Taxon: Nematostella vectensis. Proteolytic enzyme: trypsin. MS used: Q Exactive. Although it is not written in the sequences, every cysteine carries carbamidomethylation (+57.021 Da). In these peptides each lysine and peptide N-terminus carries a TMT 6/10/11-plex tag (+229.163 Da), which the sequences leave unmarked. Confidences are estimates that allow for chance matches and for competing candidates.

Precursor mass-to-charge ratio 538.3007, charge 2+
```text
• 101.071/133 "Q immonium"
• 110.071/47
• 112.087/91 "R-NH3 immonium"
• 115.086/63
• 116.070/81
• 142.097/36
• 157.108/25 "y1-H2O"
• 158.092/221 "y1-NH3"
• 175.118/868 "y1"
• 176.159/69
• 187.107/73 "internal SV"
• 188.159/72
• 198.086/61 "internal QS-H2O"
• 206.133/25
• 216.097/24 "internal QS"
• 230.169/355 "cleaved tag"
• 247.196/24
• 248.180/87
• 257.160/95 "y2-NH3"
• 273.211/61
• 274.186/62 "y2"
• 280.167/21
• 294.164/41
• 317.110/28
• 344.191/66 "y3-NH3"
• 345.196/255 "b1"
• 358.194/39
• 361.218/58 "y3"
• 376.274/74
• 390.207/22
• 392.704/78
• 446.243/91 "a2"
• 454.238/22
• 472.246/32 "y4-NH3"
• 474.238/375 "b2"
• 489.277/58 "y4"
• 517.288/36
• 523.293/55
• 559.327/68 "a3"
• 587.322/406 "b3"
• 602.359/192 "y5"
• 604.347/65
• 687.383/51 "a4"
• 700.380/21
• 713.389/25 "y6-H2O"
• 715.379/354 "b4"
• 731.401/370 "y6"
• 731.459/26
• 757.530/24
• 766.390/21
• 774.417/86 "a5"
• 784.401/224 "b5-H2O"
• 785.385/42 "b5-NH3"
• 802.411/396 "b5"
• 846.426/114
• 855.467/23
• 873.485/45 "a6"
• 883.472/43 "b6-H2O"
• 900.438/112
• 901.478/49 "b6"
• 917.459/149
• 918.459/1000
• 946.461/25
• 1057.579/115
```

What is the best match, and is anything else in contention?
DEIQSVR - almost certain